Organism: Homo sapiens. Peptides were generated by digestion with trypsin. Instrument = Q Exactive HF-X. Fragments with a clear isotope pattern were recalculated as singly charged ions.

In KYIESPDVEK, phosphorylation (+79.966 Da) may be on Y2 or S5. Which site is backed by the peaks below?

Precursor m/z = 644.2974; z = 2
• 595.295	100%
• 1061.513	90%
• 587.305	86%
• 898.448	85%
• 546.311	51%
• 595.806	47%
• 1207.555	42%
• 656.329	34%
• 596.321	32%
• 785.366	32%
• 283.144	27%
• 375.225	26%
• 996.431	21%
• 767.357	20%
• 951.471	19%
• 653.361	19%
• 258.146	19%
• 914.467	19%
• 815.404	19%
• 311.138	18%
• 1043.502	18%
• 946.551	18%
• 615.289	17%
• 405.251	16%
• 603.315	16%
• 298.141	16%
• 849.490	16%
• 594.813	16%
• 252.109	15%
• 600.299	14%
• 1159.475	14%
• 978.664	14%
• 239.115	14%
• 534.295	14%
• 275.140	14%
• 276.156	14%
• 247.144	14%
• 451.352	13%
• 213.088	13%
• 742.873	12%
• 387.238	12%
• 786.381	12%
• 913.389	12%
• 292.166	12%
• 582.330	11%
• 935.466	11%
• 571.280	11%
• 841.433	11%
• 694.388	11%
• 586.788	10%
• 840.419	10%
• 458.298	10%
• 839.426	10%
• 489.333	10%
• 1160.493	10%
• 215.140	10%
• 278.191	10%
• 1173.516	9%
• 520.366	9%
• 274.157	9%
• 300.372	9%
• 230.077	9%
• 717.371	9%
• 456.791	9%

b3 at 405.251, b4 at 534.295 and y8 at 996.431 can be explained by S5 but not by Y2. KYIES[Phospho]PDVEK, modified at S5.

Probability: 99%
Peak annotations: 276.156 -> y2; 375.225 -> y3; 587.305 -> y5; 996.431 -> y8; 292.166 -> b2; 405.251 -> b3; 534.295 -> b4; 258.146 -> y2-H2O; 656.329 -> y6-H3PO4; 785.366 -> y7-H3PO4; 898.448 -> y8-H3PO4; 1061.513 -> y9-H3PO4; 274.157 -> b2-H2O; 275.140 -> b2-NH3; 387.238 -> b3-H2O; 603.315 -> b5-H3PO4; 914.467 -> b8-H3PO4; 1043.502 -> b9-H3PO4; 213.088 -> internal-PD